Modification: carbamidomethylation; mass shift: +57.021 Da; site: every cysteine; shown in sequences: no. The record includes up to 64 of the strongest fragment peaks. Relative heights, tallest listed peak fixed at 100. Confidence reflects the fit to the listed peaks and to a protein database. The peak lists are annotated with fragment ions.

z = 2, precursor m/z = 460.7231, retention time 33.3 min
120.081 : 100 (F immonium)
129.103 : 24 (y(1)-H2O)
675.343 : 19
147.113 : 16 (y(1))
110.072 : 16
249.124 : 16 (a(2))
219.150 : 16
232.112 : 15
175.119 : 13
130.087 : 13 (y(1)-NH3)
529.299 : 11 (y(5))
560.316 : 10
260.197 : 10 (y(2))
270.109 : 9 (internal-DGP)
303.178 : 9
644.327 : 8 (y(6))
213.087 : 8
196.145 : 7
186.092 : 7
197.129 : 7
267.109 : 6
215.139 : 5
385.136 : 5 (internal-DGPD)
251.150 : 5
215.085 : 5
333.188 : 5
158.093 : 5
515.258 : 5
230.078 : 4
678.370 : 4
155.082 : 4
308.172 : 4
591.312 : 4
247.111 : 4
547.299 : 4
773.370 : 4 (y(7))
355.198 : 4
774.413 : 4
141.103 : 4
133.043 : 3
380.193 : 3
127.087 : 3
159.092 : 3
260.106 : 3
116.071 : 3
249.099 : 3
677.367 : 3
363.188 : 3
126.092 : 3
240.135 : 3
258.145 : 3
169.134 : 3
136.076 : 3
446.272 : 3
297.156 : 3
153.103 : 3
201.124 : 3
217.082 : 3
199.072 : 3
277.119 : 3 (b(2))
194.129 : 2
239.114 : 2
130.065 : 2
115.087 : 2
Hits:
1. FEDGPDLK: very high, 98%
Modifications: none
Precursor error: +3.2 ppm
Matched intensity: 45%
Bonds covered: 5 of 7
Source protein: Sorting nexin-7 (Snx7, Q9CY18)
Position in protein: 23-30
Order not fixed by the main ion series: G4-D6

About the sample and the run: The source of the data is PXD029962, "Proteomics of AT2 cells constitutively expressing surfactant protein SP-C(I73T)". Sample origin: Mus musculus. Conditions of this sample: strain: C57BL/6J; material: isolated lung alveolar type 2 cells; genotype: Sftpc I73T knock-in (I73T/CreERT). Protein digestion was performed with trypsin. Which instrument and fragmentation? Q Exactive HF and HCD.